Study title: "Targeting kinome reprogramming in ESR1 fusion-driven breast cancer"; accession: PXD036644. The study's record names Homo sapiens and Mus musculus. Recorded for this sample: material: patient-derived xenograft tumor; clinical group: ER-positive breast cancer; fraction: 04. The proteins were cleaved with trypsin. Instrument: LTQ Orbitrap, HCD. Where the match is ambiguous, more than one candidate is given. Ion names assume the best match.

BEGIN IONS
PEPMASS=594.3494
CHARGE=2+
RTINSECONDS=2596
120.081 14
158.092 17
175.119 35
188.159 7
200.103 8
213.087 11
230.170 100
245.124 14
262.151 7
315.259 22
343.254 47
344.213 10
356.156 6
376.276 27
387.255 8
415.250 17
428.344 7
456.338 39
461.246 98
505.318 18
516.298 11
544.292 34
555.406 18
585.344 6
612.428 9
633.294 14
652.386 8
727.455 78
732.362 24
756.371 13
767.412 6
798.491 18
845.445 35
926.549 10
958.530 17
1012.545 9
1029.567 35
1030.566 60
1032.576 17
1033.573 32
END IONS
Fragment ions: 158.09 y_1-17 | 175.12 y_1 | 200.10 internal AQ | 230.17 tag ion | 245.12 y_2-17 | 262.15 y_2 | 315.26 a_1 | 343.25 b_1 | 428.34 a_2 | 456.34 b_2 | 461.25 y_4 | 555.41 b_3 | 585.34 precursor-18(2+) | 612.43 b_4 | 633.29 y_6 | 727.46 b_5 | 732.36 y_7 | 798.49 b_6 | 845.45 y_8 | 926.55 b_7
First choice: [TMT6plex]-LIVGDAQSR (prob. 0.99)
Modifications: a TMT 6/10/11-plex tag on the N-terminus
Monoisotopic mass: 1186.6873 Da
Bond coverage: 8 of 8
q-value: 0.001
Precursor neutral mass: 1186.684 Da
Termini: one end was not made by the enzyme
Residues the ladder does not order: none